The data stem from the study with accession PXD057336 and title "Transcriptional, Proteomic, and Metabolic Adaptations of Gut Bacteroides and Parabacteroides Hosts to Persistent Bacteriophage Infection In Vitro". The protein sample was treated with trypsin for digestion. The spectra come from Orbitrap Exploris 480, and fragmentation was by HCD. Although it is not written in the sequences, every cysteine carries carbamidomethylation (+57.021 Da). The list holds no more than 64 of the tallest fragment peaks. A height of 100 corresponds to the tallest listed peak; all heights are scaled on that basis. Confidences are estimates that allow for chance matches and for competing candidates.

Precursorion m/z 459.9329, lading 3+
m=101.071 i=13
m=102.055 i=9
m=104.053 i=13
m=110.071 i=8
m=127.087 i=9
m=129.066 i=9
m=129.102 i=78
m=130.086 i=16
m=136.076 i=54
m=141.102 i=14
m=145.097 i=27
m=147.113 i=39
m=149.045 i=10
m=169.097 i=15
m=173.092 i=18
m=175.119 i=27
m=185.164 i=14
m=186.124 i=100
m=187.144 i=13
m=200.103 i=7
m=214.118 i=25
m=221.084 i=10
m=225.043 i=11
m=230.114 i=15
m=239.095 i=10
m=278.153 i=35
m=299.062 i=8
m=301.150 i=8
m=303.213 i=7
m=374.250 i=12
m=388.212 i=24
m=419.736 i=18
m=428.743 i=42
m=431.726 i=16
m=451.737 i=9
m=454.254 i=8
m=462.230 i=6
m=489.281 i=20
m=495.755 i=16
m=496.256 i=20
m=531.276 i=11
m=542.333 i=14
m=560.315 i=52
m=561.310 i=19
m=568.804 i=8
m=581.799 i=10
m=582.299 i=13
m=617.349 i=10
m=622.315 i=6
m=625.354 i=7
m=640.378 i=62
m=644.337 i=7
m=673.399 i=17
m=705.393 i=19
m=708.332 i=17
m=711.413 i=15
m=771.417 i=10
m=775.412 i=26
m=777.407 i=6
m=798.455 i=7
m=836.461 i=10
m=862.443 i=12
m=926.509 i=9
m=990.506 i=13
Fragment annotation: 175.12 [y1], 303.21 [y2], 374.25 [y3], 489.28 [y4], 560.32 [y5], 673.40 [y6], 836.46 [y7], 568.80 [y10++], 625.35 [y11++], 542.33 [b5], 705.39 [b6], 454.25 [precursor-NH3+++], 301.15 [ATQ internal], 101.07 [imm(Q)], 136.08 [imm(Y)]
Putative IDs:
1. KLATQYLADAKR (confident)
Chemical formula: C61H104N18O18
Intensity explained: 23%
Bond coverage: 9 of 11
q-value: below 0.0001
Protein: Protein translocase subunit SecA (secA, A0A6N2WLR3)
Organism: Bacteroides intestinalis
Order not shown by the fragments: A3-Q5